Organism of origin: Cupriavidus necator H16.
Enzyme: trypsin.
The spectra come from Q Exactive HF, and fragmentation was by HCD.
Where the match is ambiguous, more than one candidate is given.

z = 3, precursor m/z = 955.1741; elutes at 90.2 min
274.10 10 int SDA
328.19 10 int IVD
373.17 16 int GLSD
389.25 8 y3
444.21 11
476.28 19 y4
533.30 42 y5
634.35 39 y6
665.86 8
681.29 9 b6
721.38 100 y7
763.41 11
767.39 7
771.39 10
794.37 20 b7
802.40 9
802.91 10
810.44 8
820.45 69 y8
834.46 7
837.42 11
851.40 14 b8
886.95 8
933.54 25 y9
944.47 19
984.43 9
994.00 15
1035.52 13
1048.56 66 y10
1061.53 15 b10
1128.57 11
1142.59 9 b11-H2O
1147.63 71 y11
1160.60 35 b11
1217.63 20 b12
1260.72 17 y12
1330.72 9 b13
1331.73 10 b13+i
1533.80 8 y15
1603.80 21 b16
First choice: LYGSMELGPLVGLSDAIVDLVSTGSTLR
Probability: 0.99
PTMs: none
Molecular formula: C126H211N31O42S
Calculated monoisotopic mass: 2862.5049 Da
Error: -1.5 ppm
Intensity explained: 80%
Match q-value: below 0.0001
Protein's organism: Cupriavidus necator
Stretches of unproven order: L1-E6, P9-L10, S14-A16, T26-R28